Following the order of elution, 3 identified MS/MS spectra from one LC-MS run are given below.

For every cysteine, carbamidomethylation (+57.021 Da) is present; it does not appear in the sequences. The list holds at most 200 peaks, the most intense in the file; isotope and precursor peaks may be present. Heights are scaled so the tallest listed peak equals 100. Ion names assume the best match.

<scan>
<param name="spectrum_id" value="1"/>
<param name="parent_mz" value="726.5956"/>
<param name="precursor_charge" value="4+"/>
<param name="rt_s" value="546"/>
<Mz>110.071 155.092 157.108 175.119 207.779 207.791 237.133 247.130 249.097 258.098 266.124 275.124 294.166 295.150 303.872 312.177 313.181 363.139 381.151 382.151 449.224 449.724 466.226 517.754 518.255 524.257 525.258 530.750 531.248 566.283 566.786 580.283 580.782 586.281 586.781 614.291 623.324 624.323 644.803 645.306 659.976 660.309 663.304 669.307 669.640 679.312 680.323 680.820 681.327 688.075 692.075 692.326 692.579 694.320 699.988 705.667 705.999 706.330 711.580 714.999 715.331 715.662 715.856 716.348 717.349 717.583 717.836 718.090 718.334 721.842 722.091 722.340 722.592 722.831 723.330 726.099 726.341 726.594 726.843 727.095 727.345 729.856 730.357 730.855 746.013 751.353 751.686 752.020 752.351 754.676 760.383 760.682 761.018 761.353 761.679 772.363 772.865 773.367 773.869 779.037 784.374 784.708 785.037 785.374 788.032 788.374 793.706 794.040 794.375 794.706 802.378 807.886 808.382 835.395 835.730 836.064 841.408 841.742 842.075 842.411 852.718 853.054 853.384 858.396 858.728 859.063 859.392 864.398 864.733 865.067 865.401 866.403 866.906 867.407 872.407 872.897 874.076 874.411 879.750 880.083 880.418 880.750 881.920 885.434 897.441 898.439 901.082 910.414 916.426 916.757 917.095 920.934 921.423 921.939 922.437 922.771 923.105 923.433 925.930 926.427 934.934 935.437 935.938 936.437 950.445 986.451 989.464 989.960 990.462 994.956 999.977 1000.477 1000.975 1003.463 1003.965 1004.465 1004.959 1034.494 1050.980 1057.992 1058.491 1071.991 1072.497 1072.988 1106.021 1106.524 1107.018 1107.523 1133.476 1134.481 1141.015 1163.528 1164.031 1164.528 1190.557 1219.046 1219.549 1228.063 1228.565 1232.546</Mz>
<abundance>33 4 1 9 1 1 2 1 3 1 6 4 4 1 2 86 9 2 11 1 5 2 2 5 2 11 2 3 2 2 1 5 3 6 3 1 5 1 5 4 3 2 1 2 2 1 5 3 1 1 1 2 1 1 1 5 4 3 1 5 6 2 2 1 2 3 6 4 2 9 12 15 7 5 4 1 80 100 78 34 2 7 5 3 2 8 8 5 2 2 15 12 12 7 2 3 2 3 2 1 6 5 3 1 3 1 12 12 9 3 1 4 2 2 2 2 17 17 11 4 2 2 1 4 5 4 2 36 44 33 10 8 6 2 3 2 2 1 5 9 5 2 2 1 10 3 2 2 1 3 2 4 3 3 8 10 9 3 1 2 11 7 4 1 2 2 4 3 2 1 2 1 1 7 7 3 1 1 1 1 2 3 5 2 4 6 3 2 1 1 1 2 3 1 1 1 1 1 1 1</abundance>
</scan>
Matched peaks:
175.119: y1
312.177: y2
524.257: y4
623.324: y5
760.383: y6
897.441: y7
449.224: y7++
1034.494: y8
517.754: y8++
586.281: y9++
679.312: y11++
722.831: y12++
772.363: y13++
807.886: y14++
872.407: y15++
986.451: y17++
1050.980: y18++
841.408: y21+++
879.750: y22+++
922.437: y23+++
692.075: y23++++
266.124: b2
381.151: b3
466.226: b7++
530.750: b8++
580.283: b9++
644.803: b10++
680.323: b11++
729.856: b12++
773.367: b13++
934.934: b16++
1003.463: b17++
669.307: b17+++
1071.991: b18++
714.999: b18+++
760.682: b19+++
793.706: b20+++
864.398: b22+++
157.108: y1-H2O
294.166: y2-H2O
295.150: y2-NH3
1106.021: y19-H2O++
1106.524: y19-NH3++
249.097: b2-NH3
363.139: b3-H2O
925.930: b16-H2O++
926.427: b16-NH3++
994.956: b17-NH3++
721.842: p-H2O++++
722.091: p-NH3++++
726.341: p++++
237.133: internal HV
247.130: internal HH-CO
275.124: internal HH
110.071: imm. H
313.181: y2 iso1
382.151: b3 iso1
449.724: y7++ iso1
518.255: y8++ iso1
525.258: y4 iso1
531.248: b8++ iso1
580.782: b9++ iso1
586.781: y9++ iso1
624.323: y5 iso1
645.306: b10++ iso1
669.640: b17+++ iso1
680.820: b11++ iso1
681.327: b11++ iso2
692.326: y23++++ iso1
692.579: y23++++ iso2
715.331: b18+++ iso1
715.662: b18+++ iso2
722.340: p-NH3++++ iso1
722.592: p-NH3++++ iso2
723.330: y12++ iso1
726.594: p++++ iso1
726.843: p++++ iso2
727.095: p++++ iso3
730.357: b12++ iso1
730.855: b12++ iso2
761.018: b19+++ iso1
761.353: b19+++ iso2
772.865: y13++ iso1
773.869: b13++ iso1
794.040: b20+++ iso1
794.375: b20+++ iso2
794.706: b20+++ iso3
808.382: y14++ iso1
841.742: y21+++ iso1
842.075: y21+++ iso2
842.411: y21+++ iso3
864.733: b22+++ iso1
865.067: b22+++ iso2
865.401: b22+++ iso3
880.083: y22+++ iso1
880.418: y22+++ iso2
880.750: y22+++ iso3
898.439: y7 iso1
922.771: y23+++ iso1
923.105: y23+++ iso2
923.433: y23+++ iso3
935.437: b16++ iso1
935.938: b16++ iso2
936.437: b16++ iso3
1003.965: b17++ iso1
1004.465: b17++ iso2
1004.959: b17++ iso3
1072.497: b18++ iso1
1107.018: y19-NH3++ iso1
1107.523: y19-NH3++ iso2
Sequence: HQDHRKEEVEAVSGEHHHHVPDHR picked at isotope +1 (confidence 0.99)
PTMs: none; Monoisotopic mass: 2901.3516 Da; Matched intensity: 83%

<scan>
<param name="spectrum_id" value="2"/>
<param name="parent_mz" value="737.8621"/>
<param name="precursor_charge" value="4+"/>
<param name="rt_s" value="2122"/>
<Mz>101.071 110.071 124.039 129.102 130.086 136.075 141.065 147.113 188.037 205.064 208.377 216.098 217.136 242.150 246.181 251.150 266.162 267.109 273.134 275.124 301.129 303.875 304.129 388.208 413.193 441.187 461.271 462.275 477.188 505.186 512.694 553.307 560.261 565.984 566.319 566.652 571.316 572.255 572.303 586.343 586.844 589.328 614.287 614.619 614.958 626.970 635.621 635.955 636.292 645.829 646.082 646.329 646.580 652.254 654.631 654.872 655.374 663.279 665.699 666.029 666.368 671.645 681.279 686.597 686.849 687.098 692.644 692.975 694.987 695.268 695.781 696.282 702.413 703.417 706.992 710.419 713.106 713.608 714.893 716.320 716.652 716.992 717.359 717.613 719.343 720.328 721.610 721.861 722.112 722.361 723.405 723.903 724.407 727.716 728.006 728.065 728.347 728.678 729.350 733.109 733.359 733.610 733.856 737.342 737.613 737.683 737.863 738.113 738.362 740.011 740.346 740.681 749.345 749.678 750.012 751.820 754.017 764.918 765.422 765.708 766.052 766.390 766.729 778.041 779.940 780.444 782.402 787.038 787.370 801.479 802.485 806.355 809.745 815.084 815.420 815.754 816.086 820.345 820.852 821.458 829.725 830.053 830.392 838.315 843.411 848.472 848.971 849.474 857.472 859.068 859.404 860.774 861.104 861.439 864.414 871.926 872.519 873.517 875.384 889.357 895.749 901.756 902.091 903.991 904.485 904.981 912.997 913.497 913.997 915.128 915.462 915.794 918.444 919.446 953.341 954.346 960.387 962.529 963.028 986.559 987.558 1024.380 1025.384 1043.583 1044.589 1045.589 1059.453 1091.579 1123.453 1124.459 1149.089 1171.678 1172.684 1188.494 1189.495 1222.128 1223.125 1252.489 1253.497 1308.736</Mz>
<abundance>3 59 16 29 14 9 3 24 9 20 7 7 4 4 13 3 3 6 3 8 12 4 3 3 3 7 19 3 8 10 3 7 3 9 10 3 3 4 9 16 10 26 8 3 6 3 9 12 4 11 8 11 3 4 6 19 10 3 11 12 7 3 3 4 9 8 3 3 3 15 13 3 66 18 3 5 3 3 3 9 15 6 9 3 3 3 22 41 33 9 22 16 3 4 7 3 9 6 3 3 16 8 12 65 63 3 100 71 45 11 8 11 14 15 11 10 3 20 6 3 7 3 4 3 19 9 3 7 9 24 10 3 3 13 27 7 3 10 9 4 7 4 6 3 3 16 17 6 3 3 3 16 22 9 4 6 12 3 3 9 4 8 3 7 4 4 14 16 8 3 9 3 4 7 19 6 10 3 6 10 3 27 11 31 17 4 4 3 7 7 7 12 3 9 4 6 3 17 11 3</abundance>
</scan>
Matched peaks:
147.113: y1
246.181: y2
461.271: y4
589.328: y5
702.413: y6
801.479: y7
872.519: y8
986.559: y9
1043.583: y10
1171.678: y11
586.343: y11++
1308.736: y12
654.872: y12++
723.405: y13++
779.940: y14++
848.472: y15++
565.984: y15+++
912.997: y16++
962.529: y17++
665.699: y18+++
727.716: y20+++
1222.128: y22++
815.084: y22+++
860.774: y23+++
645.829: y23++++
915.128: y24+++
686.597: y24++++
205.064: b2
505.186: b4
652.254: b5
838.315: b7
953.341: b8
1024.380: b9
512.694: b9++
1123.453: b10
1252.489: b11
751.820: b13++
820.345: b14++
635.621: b16+++
654.631: b17+++
692.644: b18+++
716.320: b19+++
749.345: b20+++
787.038: b21+++
829.725: b22+++
129.102: y1-H2O
130.086: y1-NH3
571.316: y5-H2O
572.303: y5-NH3
714.893: y13-NH3++
903.991: y16-H2O++
141.065: b2-CH4SO
304.129: b3-CH4SO
441.187: b4-CH4SO
960.387: b9-CH4SO
1059.453: b10-CH4SO
1188.494: b11-CH4SO
477.188: a4
721.610: p-CH4SO++++
733.109: p-H2O++++
733.359: p-NH3++++
737.613: p++++
216.098: internal QS
242.150: internal LQ
251.150: internal HL
266.162: internal HK
267.109: internal EH
273.134: internal YH-CO
275.124: internal HH
301.129: internal YH
388.208: internal HLH
101.071: imm. Q
110.071: imm. H
136.075: imm. Y
462.275: y4 iso1
566.319: y15+++ iso1
566.652: y15+++ iso2
586.844: y11++ iso1
635.955: b16+++ iso1
636.292: b16+++ iso2
646.082: y23++++ iso1
646.329: y23++++ iso2
646.580: y23++++ iso3
655.374: y12++ iso1
666.029: y18+++ iso1
666.368: y18+++ iso2
686.849: y24++++ iso1
687.098: y24++++ iso2
692.975: b18+++ iso1
703.417: y6 iso1
716.652: b19+++ iso1
716.992: b19+++ iso2
721.861: p-CH4SO++++ iso1
722.112: p-CH4SO++++ iso2
722.361: p-CH4SO++++ iso3
723.903: y13++ iso1
724.407: y13++ iso2
733.610: p-NH3++++ iso1
733.856: p-NH3++++ iso2
737.863: p++++ iso1
738.113: p++++ iso2
738.362: p++++ iso3
749.678: b20+++ iso1
750.012: b20+++ iso2
780.444: y14++ iso1
787.370: b21+++ iso1
802.485: y7 iso1
815.420: y22+++ iso1
815.754: y22+++ iso2
816.086: y22+++ iso3
820.852: b14++ iso1
830.053: b22+++ iso1
830.392: b22+++ iso2
848.971: y15++ iso1
849.474: y15++ iso2
861.104: y23+++ iso1
861.439: y23+++ iso2
873.517: y8 iso1
904.485: y16-H2O++ iso1
904.981: y16-H2O++ iso2
913.497: y16++ iso1
913.997: y16++ iso2
915.462: y24+++ iso1
915.794: y24+++ iso2
954.346: b8 iso1
963.028: y17++ iso1
987.558: y9 iso1
1025.384: b9 iso1
1044.589: y10 iso1
1045.589: y10 iso2
1124.459: b10 iso1
1172.684: y11 iso1
1189.495: b11-CH4SO iso1
1253.497: b11 iso1
Sequence: GM[Oxidation]YHFDADAVEHLHHKGNAVLQSQVK picked at isotope +1 (confidence 0.99)
PTMs: oxidation on M2; Monoisotopic mass: 2946.4195 Da; Matched intensity: 81%

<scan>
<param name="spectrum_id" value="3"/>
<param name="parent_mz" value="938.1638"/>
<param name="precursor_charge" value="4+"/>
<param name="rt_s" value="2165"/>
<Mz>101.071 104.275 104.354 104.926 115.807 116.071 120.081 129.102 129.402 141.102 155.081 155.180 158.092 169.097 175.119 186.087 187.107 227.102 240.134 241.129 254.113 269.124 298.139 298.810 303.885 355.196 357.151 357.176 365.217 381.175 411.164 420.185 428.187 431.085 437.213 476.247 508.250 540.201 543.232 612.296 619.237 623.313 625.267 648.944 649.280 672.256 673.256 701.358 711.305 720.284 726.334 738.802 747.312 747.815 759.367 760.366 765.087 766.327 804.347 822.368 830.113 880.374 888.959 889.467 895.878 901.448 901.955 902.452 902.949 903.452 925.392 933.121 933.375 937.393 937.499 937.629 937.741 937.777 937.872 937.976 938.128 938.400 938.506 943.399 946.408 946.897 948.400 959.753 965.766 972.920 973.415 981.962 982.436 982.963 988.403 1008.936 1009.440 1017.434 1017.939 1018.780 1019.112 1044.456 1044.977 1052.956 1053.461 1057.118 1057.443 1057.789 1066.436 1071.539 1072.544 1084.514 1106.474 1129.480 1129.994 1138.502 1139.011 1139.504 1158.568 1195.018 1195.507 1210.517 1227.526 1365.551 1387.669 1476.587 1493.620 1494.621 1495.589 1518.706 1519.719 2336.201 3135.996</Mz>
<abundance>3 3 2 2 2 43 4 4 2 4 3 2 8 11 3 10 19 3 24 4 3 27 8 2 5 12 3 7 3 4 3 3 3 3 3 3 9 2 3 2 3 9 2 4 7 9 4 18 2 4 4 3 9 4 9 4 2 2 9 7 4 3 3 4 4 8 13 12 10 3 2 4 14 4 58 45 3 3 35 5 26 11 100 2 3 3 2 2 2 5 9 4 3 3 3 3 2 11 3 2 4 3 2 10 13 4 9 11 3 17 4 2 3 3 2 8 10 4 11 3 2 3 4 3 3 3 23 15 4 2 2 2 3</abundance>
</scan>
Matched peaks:
116.071: y1
187.107: y2
355.196: y4
623.313: y7
186.087: b2
357.151: b4
428.187: b5
672.256: b7
1365.551: b13
1493.620: b14
747.312: b14++
895.878: b17++
946.408: b18++
1017.434: b20++
1052.956: b21++
169.097: y2-H2O
240.134: y3-H2O
822.368: y9-NH3
1227.526: y13-H2O
411.164: b5-NH3
540.201: b6-NH3
1476.587: b14-NH3
738.802: b14-NH3++
972.920: b19-H2O++
973.415: b19-NH3++
1008.936: b20-NH3++
1044.456: b21-NH3++
1195.018: b24-H2O++
158.092: a2
269.124: internal PGN
298.139: internal PEA
437.213: internal PGNPA
508.250: internal PGNPAA
619.237: internal PSSMTD
101.071: imm. Q
673.256: b7 iso1
747.815: b14++ iso1
1009.440: b20-NH3++ iso1
1017.939: b20++ iso1
1053.461: b21++ iso1
1494.621: b14 iso1
Sequence: NAGNAEDPHTETQQPEATAAATSNPSSMTDTPGNPAAP picked at isotope +1 (confidence 0.90)
PTMs: none; Monoisotopic mass: 3747.6191 Da; Matched intensity: 35%

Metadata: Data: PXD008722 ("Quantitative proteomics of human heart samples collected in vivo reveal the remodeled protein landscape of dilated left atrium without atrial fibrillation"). The sample derives from Homo sapiens. Proteins were cut into peptides with trypsin. Mass spectrometer: Q Exactive. Fragmentation method: HCD.